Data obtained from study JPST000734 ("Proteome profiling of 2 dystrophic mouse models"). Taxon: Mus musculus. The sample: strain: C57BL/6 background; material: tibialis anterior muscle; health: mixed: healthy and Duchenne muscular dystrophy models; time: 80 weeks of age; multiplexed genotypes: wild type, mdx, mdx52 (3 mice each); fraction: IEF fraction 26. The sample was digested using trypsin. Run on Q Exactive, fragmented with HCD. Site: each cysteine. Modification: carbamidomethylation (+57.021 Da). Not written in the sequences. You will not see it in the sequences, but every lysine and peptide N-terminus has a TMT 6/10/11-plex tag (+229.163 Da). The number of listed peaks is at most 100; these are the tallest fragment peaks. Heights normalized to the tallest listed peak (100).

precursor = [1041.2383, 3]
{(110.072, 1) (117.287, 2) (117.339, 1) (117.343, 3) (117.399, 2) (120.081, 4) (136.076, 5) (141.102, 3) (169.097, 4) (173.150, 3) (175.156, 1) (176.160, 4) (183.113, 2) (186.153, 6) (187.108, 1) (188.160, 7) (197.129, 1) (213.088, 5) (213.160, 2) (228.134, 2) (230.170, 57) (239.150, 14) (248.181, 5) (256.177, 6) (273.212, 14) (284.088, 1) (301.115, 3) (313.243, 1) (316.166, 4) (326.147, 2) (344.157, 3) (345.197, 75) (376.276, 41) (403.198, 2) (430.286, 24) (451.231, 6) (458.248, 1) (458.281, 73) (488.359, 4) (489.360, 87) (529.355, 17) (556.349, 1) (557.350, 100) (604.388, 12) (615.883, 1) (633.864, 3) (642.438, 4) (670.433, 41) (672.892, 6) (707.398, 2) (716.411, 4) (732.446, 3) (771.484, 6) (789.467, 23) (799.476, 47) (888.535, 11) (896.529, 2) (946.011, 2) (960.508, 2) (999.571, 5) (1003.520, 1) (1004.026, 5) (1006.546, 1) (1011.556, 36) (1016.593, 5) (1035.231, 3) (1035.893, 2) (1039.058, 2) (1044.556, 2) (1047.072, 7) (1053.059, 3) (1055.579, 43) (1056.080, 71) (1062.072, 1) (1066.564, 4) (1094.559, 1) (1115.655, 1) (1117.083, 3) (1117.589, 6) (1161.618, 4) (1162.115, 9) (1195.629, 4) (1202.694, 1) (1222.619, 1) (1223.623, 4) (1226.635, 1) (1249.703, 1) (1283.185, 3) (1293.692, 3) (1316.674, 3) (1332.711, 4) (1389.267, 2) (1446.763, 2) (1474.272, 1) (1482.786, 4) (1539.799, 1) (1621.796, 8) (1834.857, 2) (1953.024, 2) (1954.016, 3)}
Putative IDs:
- DLVIEPDVRPAFSSYSVQVGQDLK isolated at M+1 (fairly confident, 90%)
PTMs: only the fixed ones | Calculated monoisotopic mass: 3119.6909 Da | Cleavages seen: 17 of 23 | Measured neutral mass: 3120.693 Da (M+1 peak)
Peak annotations: 120.081 F immonium; 136.076 Y immonium; 141.102 int(PA-CO); 169.097 int(PA); 187.108 int(SV); 213.088 int(PD); 213.160 int(LV); 228.134 int(VQ); 230.170 tag ion; 256.177 int(VR); 301.115 int(GQD); 316.166 int(PAF); 345.197 b1; 376.276 y1; 403.198 int(PAFS); 430.286 a2; 458.281 b2; 489.360 y2; 529.355 a3; 557.350 b3; 604.388 y3; 633.864 b9++; 642.438 a4; 670.433 b4; 732.446 y4; 771.484 a5; 789.467 y5; 799.476 b5; 888.535 y6; 896.529 b6; 999.571 y7-NH3; 1003.520 b16++; 1004.026 b16++ 13C; 1011.556 b7; 1016.593 y7; 1035.231 parent-NH3+++; 1047.072 y17-NH3++; 1053.059 b17++; 1055.579 y17++; 1056.080 y17++ 13C; 1115.655 y8; 1117.083 b18++; 1117.589 b18++ 13C; 1161.618 y19++; 1162.115 y19++ 13C; 1202.694 y9; 1249.703 b9-NH3; 1316.674 b22++